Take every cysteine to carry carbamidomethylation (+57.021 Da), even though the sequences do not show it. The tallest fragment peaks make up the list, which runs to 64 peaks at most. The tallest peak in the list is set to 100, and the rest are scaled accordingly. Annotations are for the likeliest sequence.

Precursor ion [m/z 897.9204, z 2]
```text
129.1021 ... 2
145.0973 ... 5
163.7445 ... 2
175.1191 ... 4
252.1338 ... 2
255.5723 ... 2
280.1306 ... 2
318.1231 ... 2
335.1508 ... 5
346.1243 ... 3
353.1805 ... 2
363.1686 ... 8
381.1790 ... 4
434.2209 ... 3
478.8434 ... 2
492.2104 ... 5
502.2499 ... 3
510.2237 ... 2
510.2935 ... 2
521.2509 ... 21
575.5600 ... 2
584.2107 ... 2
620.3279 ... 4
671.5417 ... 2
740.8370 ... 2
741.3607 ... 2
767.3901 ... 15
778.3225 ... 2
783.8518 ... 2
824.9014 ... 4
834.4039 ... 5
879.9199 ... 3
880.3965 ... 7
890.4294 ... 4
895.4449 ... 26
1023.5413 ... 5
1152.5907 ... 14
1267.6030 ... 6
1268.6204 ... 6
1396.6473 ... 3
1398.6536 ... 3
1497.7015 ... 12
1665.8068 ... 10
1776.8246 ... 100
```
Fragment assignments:
175.1191 y1+
280.1306 b3-H2O+
318.1231 y2-NH3+
335.1508 y2+
346.1243 int TED
381.1790 b4-H2O+
434.2209 y3+
510.2237 b5-H2O+
521.2509 y4+
620.3279 y5+
740.8370 y12-NH3++
767.3901 y6+
824.9014 y14-NH3++
895.4449 y7+
1023.5413 y8+
1152.5907 y9+
1267.6030 y10+
1268.6204 y10+ isotope
1396.6473 y11+
1497.7015 y12+
1665.8068 y14+
Interpretation: EPATEDEKQFVSVCR [99%]
Elemental formula: C75H119N21O28S
Calculated mass: 1793.8254 Da
Cleavages seen: 13 of 14
Order not shown by the fragments: P2-A3

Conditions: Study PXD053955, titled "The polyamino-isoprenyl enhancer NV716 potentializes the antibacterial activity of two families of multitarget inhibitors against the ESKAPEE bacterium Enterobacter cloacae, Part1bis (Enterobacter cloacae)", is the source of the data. Sample: Enterobacter cloacae. The sample: strain: ATCC 23355; material: cell lysate; extract: streptavidin enrichment of click-labelled proteins. Enzyme: trypsin. Acquired on Q Exactive Plus. Charge deconvolution was applied to those fragments whose charge was readable.